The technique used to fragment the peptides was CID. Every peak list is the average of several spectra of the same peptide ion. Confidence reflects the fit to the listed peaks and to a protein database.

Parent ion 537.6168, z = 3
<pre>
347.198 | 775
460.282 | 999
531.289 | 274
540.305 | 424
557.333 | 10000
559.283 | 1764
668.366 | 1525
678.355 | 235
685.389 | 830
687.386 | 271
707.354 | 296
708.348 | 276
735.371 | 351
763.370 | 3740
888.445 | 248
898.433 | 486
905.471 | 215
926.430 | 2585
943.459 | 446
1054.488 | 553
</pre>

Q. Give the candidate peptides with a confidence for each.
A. KGEMLFGYQPLATR
Confidence: near certain

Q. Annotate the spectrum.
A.
347.20  y3
460.28  y4
557.33  y5
685.39  y6
905.47  y8
559.28  b5
763.37  b7
926.43  b8
1054.49  b9
540.31  y5-NH3
668.37  y6-NH3
888.45  y8-NH3
531.29  a5
735.37  a7
898.43  a8